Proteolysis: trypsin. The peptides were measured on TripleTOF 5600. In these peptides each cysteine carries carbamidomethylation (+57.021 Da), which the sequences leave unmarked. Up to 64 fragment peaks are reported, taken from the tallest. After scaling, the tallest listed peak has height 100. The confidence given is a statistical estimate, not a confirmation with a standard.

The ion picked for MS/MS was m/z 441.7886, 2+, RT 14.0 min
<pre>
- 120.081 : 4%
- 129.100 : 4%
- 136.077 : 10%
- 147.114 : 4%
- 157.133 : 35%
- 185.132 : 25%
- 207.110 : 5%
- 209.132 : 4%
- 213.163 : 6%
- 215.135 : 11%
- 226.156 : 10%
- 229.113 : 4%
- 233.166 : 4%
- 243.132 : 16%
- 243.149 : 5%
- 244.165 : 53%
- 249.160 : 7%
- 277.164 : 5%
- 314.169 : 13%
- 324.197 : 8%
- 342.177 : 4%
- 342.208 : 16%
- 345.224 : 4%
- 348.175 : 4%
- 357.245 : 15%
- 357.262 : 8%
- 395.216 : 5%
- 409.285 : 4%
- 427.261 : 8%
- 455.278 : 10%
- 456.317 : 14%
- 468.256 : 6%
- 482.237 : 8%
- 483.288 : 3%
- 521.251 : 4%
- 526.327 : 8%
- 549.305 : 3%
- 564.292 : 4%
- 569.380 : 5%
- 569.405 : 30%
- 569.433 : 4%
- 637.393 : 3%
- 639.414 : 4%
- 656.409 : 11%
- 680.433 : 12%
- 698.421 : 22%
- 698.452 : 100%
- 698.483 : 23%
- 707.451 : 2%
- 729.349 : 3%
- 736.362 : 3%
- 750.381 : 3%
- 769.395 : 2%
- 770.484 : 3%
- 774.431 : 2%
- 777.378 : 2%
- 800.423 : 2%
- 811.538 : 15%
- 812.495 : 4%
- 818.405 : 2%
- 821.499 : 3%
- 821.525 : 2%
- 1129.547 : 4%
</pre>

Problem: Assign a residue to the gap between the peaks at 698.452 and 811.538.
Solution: Here the gap is 113.086, a match for leucine or isoleucine (L/I) with its residue mass of 113.084.

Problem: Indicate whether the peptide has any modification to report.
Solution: No modification to report.

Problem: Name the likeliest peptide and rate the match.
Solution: ALELVIPK
How sure: 99%
Close rivals: -

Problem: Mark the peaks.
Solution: 147.114 = y1 | 157.133 = a2 | 185.132 = b2 | 213.163 = int LV | 226.156 = y2-H2O | 244.165 = y2 | 314.169 = b3 | 357.245 = y3 | 427.261 = b4 | 456.317 = y4 | 526.327 = b5 | 569.405 = y5 | 639.414 = b6 | 680.433 = y6-H2O | 698.452 = y6 | 811.538 = y7

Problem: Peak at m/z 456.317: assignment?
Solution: The peak at m/z 456.317 comes from y4, that is, the last 4 residues (VIPK), charge 1+.

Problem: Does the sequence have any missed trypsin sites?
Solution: There are none.

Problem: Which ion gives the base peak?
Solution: At m/z 698.452 the ion is y6, which denotes the last 6 residues (ELVIPK), charge 1+.

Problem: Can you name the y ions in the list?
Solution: y1, y2, y3, y4, y5, y6 and y7.